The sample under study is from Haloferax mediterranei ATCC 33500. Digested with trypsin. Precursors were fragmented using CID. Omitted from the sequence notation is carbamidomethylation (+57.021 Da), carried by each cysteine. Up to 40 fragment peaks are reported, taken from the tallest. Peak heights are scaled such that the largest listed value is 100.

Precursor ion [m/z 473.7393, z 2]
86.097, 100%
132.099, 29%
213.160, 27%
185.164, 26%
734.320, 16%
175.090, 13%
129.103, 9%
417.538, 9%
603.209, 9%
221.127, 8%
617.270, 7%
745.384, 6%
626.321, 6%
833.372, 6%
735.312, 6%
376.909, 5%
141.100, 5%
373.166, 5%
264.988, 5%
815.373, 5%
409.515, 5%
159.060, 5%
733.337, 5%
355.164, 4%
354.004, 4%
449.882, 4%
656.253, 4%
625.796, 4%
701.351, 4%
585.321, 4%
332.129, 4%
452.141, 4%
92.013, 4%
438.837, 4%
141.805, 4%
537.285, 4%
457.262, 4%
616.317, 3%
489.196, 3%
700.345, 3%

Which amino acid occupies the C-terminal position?
L/I (leucine or isoleucine).

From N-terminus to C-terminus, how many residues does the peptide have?
It contains 8 residues.

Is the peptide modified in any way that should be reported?
None to report.

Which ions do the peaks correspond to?
86.097	Imm-L/I
132.099	y1
185.164	a2
213.160	b2
585.321	b5
700.345	b6
734.320	y6
815.373	b7
833.372	y7

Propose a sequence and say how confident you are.
1. IVKDEDDL - probable